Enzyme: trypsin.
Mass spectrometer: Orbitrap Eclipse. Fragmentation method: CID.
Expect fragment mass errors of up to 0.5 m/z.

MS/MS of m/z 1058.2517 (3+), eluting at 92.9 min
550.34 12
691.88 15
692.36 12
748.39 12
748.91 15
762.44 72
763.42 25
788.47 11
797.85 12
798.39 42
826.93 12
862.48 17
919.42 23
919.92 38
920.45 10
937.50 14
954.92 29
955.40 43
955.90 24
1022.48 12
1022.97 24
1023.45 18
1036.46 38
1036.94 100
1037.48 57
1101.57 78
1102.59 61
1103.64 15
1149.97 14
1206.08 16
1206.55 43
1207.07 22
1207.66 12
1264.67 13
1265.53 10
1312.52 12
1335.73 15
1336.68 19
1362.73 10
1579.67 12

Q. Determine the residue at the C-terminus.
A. Lysine, i.e. K.

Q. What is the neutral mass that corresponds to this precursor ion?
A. Evaluating 3 × (m/z − 1.00728) gives 3171.733 Da.

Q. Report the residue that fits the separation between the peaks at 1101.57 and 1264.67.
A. Subtraction gives 163.10, which matches the residue mass of tyrosine (Y) (163.06).

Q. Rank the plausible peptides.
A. [+304.2071]-AILADAGLTHDLVGADAYPEIPDVK[+304.2071]
ID confidence: 99%
Other contenders: none

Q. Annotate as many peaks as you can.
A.
- 550.34: y(2)
- 762.44: y(4)
- 1101.57: y(7)
- 1264.67: y(8)
- 1335.73: y(9)
- 1022.48: y(16)++
- 788.47: b(5)
- 691.88: b(11)++
- 748.91: b(12)++
- 798.39: b(13)++
- 826.93: b(14)++
- 862.48: b(15)++
- 919.92: b(16)++
- 955.40: b(17)++
- 1036.94: b(18)++
- 1149.97: b(20)++
- 1206.55: b(21)++
- 1312.52: b(23)++
- 763.42: y(4) M+1
- 1102.59: y(7) M+1
- 1265.53: y(8) M+1